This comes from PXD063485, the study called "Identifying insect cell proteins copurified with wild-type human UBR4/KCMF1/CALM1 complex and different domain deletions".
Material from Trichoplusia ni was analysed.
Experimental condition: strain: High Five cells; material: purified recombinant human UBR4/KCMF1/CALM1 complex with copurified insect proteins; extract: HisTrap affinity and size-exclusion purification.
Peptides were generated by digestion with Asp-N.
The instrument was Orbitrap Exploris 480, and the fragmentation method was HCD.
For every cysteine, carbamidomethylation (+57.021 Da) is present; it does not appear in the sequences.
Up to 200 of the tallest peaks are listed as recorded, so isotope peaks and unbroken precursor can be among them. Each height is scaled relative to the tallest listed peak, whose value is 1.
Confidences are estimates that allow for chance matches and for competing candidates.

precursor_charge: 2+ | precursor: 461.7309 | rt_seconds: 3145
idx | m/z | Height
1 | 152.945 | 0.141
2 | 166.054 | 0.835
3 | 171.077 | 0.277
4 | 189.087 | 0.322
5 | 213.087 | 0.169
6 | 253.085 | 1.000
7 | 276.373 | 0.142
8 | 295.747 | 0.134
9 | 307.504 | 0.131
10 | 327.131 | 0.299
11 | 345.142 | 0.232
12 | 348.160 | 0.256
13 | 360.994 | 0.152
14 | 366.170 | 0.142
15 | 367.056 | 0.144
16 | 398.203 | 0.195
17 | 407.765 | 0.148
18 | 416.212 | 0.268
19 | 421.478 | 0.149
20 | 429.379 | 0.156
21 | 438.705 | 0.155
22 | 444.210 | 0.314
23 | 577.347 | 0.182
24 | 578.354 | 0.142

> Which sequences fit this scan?
ETNVILSM[+15.9949], confident

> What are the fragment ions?
- y1, 166.054
- y2-CH4SO, 189.087
- b2-H2O, 213.087
- y2, 253.085
- b3-H2O, 327.131
- b3, 345.142
- y3-H2O, 348.160
- y3, 366.170
- a4, 416.212
- b4, 444.210

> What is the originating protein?
Keratin, type II cytoskeletal 1 (KRT1, P04264, Homo sapiens), residues 332 to 339.